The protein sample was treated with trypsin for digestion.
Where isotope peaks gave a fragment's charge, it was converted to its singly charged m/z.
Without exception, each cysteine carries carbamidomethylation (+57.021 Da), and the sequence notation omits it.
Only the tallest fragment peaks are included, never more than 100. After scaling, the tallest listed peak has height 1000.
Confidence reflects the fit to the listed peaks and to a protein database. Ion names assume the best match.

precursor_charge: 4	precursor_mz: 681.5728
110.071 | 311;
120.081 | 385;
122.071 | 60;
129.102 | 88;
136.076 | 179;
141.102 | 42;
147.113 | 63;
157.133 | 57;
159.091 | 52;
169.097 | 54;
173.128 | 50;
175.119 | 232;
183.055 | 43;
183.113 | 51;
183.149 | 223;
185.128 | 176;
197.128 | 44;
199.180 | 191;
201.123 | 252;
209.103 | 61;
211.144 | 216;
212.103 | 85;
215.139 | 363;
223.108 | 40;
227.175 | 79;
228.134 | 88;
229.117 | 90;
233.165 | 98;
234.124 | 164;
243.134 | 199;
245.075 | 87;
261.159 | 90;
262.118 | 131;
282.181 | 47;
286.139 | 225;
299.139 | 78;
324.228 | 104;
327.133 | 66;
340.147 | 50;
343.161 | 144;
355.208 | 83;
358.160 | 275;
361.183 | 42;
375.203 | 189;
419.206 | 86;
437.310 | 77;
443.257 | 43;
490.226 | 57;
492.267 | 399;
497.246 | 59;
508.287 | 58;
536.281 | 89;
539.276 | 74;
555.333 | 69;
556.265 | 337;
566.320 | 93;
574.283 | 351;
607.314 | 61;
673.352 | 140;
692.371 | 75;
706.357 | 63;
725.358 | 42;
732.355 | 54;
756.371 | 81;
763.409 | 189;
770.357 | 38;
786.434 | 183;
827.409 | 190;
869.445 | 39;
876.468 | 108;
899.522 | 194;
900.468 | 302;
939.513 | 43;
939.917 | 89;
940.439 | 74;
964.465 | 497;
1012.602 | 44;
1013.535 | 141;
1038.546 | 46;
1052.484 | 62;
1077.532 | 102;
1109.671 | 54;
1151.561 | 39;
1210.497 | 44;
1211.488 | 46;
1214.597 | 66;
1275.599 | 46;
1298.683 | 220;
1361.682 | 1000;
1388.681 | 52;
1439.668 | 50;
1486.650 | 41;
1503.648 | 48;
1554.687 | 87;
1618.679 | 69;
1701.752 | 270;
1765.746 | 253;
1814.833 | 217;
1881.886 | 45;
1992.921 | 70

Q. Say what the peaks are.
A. 175.12 -> y(1), 419.21 -> y(3), 556.27 -> y(4), 770.36 -> y(6), 1077.53 -> y(9), 1214.60 -> y(10), 1503.65 -> y(12), 1618.68 -> y(13), 1765.75 -> y(14), 939.92 -> y(15)^2, 243.13 -> b(2), 358.16 -> b(3), 732.36 -> b(6), 355.21 -> y(3)-CH4SO, 492.27 -> y(4)-CH4SO, 706.36 -> y(6)-CH4SO, 876.47 -> y(8)-CH4SO, 1486.65 -> y(12)-NH3, 1554.69 -> y(13)-CH4SO, 1701.75 -> y(14)-CH4SO, 1814.83 -> y(15)-CH4SO, 340.15 -> b(3)-H2O, 215.14 -> a(2), 343.16 -> int. DIN, 375.20 -> int. INF, 490.23 -> int. DINF, 110.07 -> imm H, 120.08 -> imm F

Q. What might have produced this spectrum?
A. IEDINFLIFDECHHAVVDHPM[Oxidation]R, 0.99

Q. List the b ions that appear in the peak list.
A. b2, b3 and b6.